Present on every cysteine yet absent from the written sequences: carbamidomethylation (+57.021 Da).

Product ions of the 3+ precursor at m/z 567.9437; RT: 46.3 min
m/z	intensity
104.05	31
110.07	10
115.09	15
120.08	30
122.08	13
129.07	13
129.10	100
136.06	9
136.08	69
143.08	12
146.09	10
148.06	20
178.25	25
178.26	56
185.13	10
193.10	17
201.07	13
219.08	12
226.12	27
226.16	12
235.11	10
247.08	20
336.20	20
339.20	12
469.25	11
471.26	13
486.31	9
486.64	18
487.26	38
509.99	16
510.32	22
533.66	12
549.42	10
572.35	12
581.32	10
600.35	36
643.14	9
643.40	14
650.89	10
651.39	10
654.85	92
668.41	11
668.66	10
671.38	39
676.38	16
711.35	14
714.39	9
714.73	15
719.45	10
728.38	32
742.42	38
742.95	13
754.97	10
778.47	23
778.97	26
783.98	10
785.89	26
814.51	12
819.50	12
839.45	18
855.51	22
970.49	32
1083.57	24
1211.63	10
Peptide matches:
#1 MDFPQLMKMRYLE 99%
Modified residues: none
Monoisotopic mass: 1700.8088 Da
Intensity explained: 33%
Backbone bonds with an ion: 9 of 12
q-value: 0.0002
Neutral mass: 1700.809 Da
Order not shown by the fragments: M9-L12
Fragment assignments:
y1+: 148.06
y5+: 711.35
y6+: 839.45
y7+: 970.49
y8+: 1083.57
y9+: 1211.63
y10++: 654.85
y11++: 728.38
y12++: 785.89
b2+: 247.08
a2+: 219.08
internal PQL: 339.20
imm. M: 104.05
imm. F: 120.08
imm. Y: 136.08

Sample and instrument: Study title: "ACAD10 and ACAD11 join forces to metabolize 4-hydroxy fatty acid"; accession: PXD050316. The sample was sourced from Homo sapiens. Sample details: material: cell lysate affinity pull-down; extract: anti-HA pull-down. The proteins underwent Glu-C digestion. Acquisition: HCD on Orbitrap Fusion Lumos.